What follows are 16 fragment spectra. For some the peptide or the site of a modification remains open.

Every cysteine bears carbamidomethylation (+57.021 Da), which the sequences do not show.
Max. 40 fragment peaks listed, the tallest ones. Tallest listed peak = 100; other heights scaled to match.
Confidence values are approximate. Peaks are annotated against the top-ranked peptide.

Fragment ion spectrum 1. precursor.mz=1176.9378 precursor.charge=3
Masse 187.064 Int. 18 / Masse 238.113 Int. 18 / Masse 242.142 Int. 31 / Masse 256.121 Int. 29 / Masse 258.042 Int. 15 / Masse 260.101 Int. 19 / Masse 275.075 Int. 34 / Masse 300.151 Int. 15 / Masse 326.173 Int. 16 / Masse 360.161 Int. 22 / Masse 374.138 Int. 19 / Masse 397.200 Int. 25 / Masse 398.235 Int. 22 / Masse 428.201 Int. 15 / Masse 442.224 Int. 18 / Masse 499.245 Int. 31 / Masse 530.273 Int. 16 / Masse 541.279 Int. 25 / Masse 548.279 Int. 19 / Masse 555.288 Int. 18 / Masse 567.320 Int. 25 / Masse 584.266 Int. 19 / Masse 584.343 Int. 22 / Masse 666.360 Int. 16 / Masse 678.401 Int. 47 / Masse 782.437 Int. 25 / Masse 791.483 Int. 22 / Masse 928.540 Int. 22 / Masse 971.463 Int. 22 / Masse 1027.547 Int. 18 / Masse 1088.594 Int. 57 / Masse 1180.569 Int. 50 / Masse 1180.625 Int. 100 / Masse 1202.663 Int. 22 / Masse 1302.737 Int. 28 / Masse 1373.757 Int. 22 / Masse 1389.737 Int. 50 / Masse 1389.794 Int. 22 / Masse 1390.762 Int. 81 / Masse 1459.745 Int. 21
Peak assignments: 1180.569 (y21^2) | 1389.737 (y11) | 678.401 (y5) | 499.245 (b6) | 782.437 (b9) | 928.540 (y7) | 791.483 (y6) | 548.279 (y4-17) | 442.224 (b5)
Best hit: AAGELGIAVCNIPSAAVEETADSTICHILNLYR (confidence 90%)
Monoisotopic mass: 3527.7389 Da

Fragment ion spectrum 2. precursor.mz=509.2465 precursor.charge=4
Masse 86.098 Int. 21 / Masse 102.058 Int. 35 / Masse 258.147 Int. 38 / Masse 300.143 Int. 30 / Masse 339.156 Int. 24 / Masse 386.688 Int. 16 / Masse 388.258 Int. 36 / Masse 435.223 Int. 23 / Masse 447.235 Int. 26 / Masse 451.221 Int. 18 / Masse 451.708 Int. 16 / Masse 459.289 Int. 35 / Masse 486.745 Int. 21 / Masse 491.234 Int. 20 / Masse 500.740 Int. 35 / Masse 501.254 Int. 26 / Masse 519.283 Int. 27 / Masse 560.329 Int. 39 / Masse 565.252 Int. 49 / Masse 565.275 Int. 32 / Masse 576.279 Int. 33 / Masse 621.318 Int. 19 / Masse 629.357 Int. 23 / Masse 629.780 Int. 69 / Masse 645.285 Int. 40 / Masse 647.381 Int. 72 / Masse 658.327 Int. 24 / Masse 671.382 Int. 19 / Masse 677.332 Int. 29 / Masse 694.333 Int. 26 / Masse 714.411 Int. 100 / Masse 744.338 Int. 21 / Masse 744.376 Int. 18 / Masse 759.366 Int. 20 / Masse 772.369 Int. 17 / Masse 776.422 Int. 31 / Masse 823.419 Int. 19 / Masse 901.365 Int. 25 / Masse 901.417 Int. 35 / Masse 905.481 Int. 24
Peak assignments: 647.381 (y6) | 629.780 (b11^2) | 565.252 (b10^2) | 258.147 (y2-17) | 388.258 (y3) | 901.417 (b8) | 500.740 (b9^2) | 459.289 (y4) | 776.422 (y7) | 905.481 (y8) | 629.357 (y6-18) | 86.098 (immonium L/I) | 772.369 (b7) | 386.688 (b7^2)
Best hit: KRGEGEDEVEEESTALQK (confidence 90%)
Monoisotopic mass: 2032.9549 Da

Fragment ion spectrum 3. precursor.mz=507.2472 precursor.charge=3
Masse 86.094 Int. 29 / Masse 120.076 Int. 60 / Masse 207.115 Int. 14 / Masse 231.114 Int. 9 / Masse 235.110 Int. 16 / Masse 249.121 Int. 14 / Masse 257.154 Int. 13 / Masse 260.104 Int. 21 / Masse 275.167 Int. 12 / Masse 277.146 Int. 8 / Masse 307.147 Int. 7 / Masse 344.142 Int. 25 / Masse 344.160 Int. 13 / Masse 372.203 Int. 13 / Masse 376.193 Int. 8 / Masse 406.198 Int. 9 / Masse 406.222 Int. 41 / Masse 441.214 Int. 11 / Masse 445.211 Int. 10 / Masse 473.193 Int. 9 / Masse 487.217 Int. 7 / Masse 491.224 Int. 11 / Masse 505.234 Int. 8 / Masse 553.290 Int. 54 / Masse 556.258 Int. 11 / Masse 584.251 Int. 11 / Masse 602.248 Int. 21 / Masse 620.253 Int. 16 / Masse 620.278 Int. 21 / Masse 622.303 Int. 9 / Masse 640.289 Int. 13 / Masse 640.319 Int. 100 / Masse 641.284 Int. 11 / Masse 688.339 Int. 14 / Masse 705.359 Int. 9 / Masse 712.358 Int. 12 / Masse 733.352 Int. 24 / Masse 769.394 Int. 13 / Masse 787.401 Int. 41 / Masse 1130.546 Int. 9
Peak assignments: 640.319 (y5) | 553.290 (y4) | 406.222 (y3) | 787.401 (y6) | 86.094 (immonium L/I) | 733.352 (b6) | 602.248 (b5-18) | 620.253 (b5) | 249.121 (a2) | 275.167 (y2) | 1130.546 (y9) | 622.303 (y10^2) | 277.146 (y4^2) | 376.193 (internal FLD) | 505.234 (b4) | 487.217 (b4-18)
Best hit: EFLDDLFSFMQK (confidence 99%)
Monoisotopic mass: 1518.7065 Da

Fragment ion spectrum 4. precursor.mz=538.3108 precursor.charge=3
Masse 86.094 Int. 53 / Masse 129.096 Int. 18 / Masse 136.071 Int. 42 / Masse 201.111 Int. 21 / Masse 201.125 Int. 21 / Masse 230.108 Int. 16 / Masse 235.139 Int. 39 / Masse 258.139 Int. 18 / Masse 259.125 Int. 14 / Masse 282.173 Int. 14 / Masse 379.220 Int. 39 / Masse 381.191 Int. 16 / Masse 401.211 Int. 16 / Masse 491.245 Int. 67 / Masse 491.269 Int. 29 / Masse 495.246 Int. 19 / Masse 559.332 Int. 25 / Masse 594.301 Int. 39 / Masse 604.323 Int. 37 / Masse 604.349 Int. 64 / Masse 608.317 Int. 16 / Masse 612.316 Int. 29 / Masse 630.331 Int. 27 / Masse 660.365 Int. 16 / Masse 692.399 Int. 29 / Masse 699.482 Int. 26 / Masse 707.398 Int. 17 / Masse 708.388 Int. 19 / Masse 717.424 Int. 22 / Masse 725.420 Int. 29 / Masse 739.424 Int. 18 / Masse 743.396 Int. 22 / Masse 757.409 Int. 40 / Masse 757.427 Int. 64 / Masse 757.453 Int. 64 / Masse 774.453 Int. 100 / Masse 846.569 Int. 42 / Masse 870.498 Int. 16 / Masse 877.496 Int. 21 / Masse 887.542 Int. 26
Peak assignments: 757.427 (y7) | 86.094 (immonium L/I) | 379.220 (y7^2) | 612.316 (b6-18) | 692.399 (y12^2) | 630.331 (b6) | 743.396 (b7) | 739.424 (y7-18) | 660.365 (y6) | 870.498 (y8)
Best hit: SAALTWLIPTLSSPR (confidence 90%)
Monoisotopic mass: 1611.8984 Da

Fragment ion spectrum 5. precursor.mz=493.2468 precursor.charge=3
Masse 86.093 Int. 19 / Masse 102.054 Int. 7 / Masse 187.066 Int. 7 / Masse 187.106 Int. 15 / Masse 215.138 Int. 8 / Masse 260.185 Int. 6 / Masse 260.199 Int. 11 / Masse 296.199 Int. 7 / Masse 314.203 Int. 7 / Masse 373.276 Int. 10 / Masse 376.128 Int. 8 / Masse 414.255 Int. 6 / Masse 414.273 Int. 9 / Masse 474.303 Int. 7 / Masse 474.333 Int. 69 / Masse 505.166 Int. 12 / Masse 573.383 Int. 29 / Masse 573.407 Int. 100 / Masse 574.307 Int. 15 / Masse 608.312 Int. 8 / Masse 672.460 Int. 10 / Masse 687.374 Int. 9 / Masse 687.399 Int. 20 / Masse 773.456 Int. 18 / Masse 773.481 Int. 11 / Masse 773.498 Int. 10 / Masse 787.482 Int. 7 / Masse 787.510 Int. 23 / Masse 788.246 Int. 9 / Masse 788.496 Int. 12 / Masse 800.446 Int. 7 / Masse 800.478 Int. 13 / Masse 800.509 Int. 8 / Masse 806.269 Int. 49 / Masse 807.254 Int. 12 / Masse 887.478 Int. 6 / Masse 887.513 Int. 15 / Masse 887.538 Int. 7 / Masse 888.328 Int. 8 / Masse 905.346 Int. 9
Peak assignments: 573.407 (y5) | 474.333 (y4) | 806.269 (b8) | 86.093 (immonium L/I) | 505.166 (b5) | 260.199 (y2) | 672.460 (y6) | 373.276 (y3) | 788.246 (b8-18) | 905.346 (b9) | 215.138 (internal TL) | 376.128 (b4) | 787.482 (y7)
Best hit: ASGCEGEDVVTLLK (confidence 99%)
Monoisotopic mass: 1476.7130 Da

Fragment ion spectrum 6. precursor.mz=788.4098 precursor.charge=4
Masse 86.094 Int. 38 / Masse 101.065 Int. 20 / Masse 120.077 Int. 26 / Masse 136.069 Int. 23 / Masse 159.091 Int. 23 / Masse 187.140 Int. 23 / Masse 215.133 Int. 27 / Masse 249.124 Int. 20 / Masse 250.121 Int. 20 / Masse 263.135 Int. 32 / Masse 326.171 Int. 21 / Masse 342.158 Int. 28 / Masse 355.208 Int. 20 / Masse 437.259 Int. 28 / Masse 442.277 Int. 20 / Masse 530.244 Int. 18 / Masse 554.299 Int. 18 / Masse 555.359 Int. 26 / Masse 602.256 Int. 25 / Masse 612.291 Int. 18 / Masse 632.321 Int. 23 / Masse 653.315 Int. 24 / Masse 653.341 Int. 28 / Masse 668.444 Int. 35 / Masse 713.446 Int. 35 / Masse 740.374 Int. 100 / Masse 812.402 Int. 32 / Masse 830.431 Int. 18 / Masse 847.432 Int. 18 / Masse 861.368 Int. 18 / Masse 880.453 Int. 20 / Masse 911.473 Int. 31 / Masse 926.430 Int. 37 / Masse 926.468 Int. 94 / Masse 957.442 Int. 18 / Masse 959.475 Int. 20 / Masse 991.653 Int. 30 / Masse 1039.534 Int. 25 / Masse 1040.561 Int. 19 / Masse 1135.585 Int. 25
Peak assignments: 740.374 (y6) | 926.468 (y7) | 668.444 (b6) | 437.259 (y3) | 653.341 (y5) | 555.359 (b5) | 1039.534 (y8) | 1135.585 (y9-17) | 159.091 (immonium W) | 632.321 (y10-18^2) | 442.277 (b4)
Best hit: TLVQLLTCSPQDQLQSGELLWSSEYVR (confidence 60%); or something else (confidence 40%)

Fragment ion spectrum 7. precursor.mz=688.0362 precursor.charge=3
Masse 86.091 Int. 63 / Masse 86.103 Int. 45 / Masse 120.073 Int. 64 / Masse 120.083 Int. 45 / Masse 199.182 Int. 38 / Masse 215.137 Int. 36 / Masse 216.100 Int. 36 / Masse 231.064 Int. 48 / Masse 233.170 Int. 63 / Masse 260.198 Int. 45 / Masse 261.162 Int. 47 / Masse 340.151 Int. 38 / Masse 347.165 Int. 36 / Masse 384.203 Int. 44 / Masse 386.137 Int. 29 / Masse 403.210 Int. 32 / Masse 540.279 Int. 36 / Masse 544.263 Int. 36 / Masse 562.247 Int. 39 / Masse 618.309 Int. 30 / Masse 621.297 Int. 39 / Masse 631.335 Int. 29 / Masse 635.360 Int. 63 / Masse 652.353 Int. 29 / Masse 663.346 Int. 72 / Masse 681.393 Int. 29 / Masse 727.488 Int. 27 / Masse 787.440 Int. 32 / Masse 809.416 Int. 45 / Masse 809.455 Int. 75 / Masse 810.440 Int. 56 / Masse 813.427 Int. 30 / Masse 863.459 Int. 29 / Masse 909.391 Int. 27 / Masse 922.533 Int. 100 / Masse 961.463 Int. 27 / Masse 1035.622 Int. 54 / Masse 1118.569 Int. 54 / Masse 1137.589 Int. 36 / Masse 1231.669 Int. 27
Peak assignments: 663.346 (b6-18) | 635.360 (y5) | 261.162 (b2) | 120.083 (immonium F) | 260.198 (y2) | 809.416 (y7)
Best hit: FLSVSFMSQLLSSNNFLK (confidence 60%); or something else (confidence 40%)

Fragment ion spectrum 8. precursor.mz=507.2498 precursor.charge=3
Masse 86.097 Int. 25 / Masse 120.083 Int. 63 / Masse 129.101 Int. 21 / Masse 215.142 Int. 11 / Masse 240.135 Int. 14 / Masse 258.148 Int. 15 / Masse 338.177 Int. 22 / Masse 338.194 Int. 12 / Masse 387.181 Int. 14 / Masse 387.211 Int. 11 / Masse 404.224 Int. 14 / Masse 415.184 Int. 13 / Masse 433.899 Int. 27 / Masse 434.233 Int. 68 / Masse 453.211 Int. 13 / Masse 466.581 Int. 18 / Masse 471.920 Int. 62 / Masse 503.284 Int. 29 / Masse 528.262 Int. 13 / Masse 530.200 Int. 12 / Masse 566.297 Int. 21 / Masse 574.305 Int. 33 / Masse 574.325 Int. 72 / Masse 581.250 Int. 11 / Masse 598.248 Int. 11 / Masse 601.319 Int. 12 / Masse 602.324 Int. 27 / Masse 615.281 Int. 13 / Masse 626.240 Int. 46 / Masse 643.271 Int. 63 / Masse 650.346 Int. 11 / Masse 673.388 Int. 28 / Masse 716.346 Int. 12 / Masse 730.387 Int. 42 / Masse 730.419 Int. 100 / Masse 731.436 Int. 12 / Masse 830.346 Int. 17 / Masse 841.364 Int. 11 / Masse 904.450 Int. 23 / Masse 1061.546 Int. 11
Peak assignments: 730.419 (y7) | 574.325 (y5) | 643.271 (b6) | 120.083 (immonium F) | 626.240 (b6-17) | 503.284 (y4) | 673.388 (y6) | 86.097 (immonium L/I) | 129.101 (y1-18) | 830.346 (b8-17) | 258.148 (y2-18) | 415.184 (b4) | 215.142 (a2)
Best hit: IEDGNNFGVAVQEK (confidence 90%)
Monoisotopic mass: 1518.7314 Da

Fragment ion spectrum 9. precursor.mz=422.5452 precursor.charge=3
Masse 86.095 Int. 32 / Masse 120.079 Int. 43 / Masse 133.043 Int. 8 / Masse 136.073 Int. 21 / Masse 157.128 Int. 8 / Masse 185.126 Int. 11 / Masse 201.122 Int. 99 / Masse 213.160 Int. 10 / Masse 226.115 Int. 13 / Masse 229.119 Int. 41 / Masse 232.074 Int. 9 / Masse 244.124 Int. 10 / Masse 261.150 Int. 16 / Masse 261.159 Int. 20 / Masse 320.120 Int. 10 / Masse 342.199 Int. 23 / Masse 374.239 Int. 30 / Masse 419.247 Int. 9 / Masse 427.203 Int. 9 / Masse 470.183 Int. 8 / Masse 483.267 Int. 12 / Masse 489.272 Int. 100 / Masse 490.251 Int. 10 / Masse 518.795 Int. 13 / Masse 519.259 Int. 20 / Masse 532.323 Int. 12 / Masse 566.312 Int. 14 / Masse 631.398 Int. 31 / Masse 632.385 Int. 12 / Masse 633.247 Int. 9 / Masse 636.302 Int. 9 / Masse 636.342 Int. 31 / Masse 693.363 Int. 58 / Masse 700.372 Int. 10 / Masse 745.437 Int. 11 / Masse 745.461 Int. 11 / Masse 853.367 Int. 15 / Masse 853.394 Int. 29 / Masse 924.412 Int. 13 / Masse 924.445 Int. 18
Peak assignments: 489.272 (y4) | 201.122 (a2) | 693.363 (y6) | 120.079 (immonium F) | 229.119 (b2) | 86.095 (immonium L/I) | 636.342 (y5) | 374.239 (y3) | 853.394 (y7) | 342.199 (b3) | 519.259 (y9^2) | 261.159 (y2) | 924.412 (y8) | 232.074 (internal AC) | 427.203 (y7^2) | 133.043 (immonium C(cam))
Best hit: DIIACGFDINK (confidence 99%)
Monoisotopic mass: 1264.6122 Da

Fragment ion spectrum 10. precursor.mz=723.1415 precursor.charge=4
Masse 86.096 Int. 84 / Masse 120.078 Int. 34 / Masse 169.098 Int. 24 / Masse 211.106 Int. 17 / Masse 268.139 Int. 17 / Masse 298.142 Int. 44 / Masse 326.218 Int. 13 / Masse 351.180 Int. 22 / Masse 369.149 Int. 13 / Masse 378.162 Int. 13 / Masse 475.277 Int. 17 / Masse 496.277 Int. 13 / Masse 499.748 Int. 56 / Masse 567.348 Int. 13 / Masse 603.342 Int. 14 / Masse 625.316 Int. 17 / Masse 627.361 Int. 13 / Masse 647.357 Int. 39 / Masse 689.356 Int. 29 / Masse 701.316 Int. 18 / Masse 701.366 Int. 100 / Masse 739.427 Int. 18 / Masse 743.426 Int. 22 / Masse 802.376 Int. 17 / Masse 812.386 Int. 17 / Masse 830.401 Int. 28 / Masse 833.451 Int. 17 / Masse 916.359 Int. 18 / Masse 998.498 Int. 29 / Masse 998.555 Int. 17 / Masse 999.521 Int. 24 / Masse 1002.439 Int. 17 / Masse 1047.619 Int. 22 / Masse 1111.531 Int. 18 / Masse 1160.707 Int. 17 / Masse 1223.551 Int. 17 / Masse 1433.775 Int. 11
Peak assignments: 701.366 (y6) | 86.096 (immonium L/I) | 499.748 (y9^2) | 298.142 (internal PAE) | 647.357 (y12-18^2) | 998.498 (y9) | 830.401 (y7) | 351.180 (y6^2) | 833.451 (b15^2) | 812.386 (y7-18)
Best hit: LTEEQIEALLHTVTSILPAEPEAEQK (confidence 60%); or something else (confidence 40%)

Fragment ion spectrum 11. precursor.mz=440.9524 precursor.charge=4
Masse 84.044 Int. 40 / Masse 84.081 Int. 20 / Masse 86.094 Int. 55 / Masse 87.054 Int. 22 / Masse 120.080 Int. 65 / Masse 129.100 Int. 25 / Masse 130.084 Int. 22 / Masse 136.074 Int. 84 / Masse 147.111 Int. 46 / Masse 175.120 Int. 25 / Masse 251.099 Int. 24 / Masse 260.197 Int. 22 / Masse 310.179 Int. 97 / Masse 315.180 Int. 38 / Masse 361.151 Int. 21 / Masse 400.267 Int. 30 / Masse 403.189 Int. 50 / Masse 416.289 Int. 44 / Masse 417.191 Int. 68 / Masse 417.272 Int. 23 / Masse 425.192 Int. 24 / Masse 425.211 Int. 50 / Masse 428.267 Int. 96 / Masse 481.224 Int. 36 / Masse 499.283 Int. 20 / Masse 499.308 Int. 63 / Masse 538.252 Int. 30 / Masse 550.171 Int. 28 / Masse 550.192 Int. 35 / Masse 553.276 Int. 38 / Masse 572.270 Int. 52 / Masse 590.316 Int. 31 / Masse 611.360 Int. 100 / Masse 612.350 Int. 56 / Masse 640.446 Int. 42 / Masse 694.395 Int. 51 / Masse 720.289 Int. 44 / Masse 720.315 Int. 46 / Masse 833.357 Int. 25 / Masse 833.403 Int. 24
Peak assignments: 310.179 (y2) | 136.074 (immonium Y) | 417.191 (b7^2) | 120.080 (immonium F) | 86.094 (immonium L/I) | 572.270 (y4) | 425.211 (y3) | 147.111 (y1) | 720.289 (b6) | 84.044 (immonium Q-17) | 481.224 (b8^2) | 550.192 (b4) | 833.357 (b7) | 130.084 (y1-17) | 87.054 (immonium N) | 84.081 (immonium K-17)
Best hit: DCHHLGIQNNFDYK (confidence 99%)
Monoisotopic mass: 1759.7737 Da

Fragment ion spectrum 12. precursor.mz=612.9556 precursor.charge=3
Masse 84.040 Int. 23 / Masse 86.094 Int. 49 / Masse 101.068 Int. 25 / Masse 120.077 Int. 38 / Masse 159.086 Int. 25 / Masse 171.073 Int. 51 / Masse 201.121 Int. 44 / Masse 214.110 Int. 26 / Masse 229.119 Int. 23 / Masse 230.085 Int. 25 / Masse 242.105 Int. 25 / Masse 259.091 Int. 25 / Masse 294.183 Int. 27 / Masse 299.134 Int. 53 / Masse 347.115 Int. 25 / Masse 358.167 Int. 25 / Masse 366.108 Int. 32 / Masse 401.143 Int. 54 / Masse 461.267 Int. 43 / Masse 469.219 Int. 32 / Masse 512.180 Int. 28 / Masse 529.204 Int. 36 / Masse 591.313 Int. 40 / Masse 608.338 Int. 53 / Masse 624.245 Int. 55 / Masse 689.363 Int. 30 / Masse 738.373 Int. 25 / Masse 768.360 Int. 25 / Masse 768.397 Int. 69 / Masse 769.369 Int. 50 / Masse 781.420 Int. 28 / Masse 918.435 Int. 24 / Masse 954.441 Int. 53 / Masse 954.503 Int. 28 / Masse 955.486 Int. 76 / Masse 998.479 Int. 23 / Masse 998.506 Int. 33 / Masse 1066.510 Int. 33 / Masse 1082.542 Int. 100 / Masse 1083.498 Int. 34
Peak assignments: 624.245 (b8-18) | 608.338 (y5) | 954.441 (y7) | 299.134 (b4) | 171.073 (b2) | 86.094 (immonium L/I) | 461.267 (y4) | 591.313 (y5-17) | 120.077 (immonium F) | 469.219 (y7-17^2) | 768.360 (y6)
Best hit: [Acetyl]-AGAGGGNDIQWCFSQVK (confidence 90%)
Monoisotopic mass: 1835.8261 Da

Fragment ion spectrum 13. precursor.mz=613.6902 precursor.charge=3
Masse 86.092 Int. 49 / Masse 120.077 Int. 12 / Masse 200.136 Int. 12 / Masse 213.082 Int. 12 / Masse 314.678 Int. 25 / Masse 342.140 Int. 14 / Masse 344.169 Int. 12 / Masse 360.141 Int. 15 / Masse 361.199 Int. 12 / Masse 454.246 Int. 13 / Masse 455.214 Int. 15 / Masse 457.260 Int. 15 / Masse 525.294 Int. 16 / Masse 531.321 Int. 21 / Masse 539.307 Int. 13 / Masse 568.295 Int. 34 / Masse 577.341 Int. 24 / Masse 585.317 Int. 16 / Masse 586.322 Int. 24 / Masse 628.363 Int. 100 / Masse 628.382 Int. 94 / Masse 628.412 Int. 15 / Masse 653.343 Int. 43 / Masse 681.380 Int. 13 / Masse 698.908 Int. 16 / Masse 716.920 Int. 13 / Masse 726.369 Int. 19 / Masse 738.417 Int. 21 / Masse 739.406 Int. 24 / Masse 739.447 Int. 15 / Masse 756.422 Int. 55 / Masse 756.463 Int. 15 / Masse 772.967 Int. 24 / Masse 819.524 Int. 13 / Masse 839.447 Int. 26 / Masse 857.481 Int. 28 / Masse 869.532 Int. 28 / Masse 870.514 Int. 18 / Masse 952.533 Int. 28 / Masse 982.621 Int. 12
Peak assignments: 628.363 (y5) | 756.422 (b7) | 568.295 (b5-18) | 952.533 (b9-18) | 839.447 (b8-18) | 314.678 (y5^2) | 738.417 (b7-18) | 360.141 (b3) | 455.214 (b4-18) | 454.246 (internal PAVW) | 681.380 (b6-18) | 361.199 (y2) | 344.169 (y2-17)
Best hit: ETELLLGTLLQPAVWR (confidence 90%)
Monoisotopic mass: 1838.0302 Da

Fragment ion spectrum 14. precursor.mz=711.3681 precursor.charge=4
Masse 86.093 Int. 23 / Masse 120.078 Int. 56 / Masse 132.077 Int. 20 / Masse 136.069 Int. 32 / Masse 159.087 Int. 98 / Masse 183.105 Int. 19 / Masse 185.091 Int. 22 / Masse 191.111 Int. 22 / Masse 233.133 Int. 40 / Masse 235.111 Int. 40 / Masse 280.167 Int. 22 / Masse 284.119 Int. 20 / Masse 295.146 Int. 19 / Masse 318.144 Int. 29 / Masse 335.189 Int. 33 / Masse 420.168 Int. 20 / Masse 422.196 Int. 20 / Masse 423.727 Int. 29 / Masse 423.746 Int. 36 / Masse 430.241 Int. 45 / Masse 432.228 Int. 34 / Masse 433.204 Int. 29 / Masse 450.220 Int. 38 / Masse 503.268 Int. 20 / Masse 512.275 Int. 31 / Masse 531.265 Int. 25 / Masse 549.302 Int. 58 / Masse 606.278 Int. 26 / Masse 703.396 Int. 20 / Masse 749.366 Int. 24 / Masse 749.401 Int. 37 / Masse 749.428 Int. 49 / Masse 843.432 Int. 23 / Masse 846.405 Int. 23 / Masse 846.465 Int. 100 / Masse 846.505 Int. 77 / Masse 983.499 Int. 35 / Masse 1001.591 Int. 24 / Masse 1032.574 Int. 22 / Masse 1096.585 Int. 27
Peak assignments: 846.465 (y8) | 450.220 (y4) | 749.401 (y7) | 335.189 (y3) | 423.727 (y8^2) | 749.366 (b7)
Best hit: AFPYGNVAFPHLPGSAPSWPSLVDTSK (confidence 60%); or something else (confidence 40%)

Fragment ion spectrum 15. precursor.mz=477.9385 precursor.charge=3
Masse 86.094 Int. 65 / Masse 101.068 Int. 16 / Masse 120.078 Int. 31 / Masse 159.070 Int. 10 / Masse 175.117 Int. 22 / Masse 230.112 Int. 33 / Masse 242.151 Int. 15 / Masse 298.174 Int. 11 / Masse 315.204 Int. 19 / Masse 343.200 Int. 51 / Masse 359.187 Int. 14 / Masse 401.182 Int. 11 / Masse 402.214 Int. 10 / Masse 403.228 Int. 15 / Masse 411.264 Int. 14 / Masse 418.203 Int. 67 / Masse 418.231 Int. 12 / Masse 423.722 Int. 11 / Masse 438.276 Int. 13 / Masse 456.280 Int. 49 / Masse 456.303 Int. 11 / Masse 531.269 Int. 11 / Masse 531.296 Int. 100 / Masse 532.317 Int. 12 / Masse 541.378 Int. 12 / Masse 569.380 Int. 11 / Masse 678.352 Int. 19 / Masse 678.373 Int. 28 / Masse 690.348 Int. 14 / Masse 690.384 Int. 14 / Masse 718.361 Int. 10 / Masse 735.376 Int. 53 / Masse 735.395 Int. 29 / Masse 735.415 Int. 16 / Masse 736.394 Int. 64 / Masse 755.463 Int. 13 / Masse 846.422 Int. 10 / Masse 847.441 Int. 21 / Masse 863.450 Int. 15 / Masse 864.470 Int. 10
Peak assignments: 531.296 (y4) | 418.203 (y3) | 86.094 (immonium L/I) | 735.376 (y6) | 343.200 (b4) | 456.280 (b5) | 230.112 (b3) | 175.117 (y1) | 315.204 (a4) | 678.352 (y5) | 242.151 (internal LQ) | 863.450 (y7) | 359.187 (y6-18^2) | 438.276 (b5-18) | 401.182 (y3-17) | 846.422 (y7-17) | 718.361 (y6-17)
Best hit: TGALLLQGFIQDR (confidence 99%)
Monoisotopic mass: 1430.7882 Da

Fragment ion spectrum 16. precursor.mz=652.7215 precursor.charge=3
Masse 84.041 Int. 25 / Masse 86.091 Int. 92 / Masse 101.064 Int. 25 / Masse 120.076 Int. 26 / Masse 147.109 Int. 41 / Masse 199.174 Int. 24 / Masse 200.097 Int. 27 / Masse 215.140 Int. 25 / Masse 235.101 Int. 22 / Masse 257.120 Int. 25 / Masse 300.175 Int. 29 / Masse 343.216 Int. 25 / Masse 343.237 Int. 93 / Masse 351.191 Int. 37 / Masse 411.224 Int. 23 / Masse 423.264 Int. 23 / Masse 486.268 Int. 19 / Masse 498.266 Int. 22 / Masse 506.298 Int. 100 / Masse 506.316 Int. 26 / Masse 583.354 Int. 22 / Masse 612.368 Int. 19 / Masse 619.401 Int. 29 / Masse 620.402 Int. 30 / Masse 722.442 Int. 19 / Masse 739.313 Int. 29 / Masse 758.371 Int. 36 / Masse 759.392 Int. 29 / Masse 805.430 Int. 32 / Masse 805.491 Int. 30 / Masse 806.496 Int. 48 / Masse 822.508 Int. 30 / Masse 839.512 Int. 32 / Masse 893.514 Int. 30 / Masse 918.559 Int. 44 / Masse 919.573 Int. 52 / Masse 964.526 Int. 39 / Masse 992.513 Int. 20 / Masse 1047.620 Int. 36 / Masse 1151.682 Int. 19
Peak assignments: 506.298 (y4) | 343.237 (y3) | 918.559 (y7) | 839.512 (b8) | 893.514 (b9-17) | 1151.682 (b11)
Best hit: LLQQVGTVAQLWIYPVK (confidence 90%)
Monoisotopic mass: 1955.1244 Da

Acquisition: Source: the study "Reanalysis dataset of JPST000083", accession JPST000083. Material from Homo sapiens was analysed. Proteolytic enzyme: trypsin. Instrument for these spectra: TripleTOF 5600.